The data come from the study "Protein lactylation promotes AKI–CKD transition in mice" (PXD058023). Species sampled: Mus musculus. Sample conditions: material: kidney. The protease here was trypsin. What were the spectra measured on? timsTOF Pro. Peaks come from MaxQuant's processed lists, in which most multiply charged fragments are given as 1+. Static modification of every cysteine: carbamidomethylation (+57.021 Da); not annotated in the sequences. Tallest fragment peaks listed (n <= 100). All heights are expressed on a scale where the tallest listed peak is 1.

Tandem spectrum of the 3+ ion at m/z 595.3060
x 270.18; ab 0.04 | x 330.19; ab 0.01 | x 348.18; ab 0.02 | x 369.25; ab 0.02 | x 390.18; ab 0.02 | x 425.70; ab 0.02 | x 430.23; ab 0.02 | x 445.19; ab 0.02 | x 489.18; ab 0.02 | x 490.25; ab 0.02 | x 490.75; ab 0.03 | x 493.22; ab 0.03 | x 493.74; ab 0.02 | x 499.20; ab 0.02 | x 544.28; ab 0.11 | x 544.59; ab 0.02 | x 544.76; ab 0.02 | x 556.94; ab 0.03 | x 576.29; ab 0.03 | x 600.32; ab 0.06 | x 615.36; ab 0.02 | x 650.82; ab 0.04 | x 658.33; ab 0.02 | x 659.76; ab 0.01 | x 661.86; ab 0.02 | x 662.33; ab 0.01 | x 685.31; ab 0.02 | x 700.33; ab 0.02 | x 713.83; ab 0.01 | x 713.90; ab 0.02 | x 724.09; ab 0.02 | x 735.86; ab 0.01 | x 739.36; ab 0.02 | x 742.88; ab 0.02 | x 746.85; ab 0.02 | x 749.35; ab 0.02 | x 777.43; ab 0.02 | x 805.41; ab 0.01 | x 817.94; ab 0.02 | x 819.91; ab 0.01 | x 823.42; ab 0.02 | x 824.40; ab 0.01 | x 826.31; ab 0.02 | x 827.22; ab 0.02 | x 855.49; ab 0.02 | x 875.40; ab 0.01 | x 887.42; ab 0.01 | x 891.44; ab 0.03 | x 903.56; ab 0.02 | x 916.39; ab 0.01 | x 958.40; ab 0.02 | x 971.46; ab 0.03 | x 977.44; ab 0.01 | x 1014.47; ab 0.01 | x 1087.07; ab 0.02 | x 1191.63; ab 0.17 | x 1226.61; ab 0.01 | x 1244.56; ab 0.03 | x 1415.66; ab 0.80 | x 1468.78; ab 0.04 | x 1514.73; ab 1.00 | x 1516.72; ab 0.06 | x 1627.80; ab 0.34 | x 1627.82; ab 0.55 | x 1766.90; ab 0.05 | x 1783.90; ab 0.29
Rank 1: GVIVDK(+86.04)DFSHPQMPK
Reliability: good, 90%
Modified residues: hydroxyisobutyrylation on K6 | Elemental formula: C80H126N20O24S | Theoretical neutral mass: 1782.8975 Da | Mass error: -0.7 ppm | Share of listed intensity explained: 64% | Bond coverage: 7 of 14 | Protein's organism: Mus musculus | Measured neutral mass: 1782.896 Da | Order taken from the database: G1-V2, K6-D7, S9-H10, P11-K15
Marked peaks:
- 600.32: y5
- 824.40: y7
- 971.46: y8
- 650.82: y10++
- 1415.66: y11
- 1514.73: y12
- 1627.82: y13
- 270.18: b3
- 369.25: b4
- 749.35: y12-NH3++
- 805.41: y13-H2O++
- 1783.90: p
- 445.19: int. DK(+86.04)D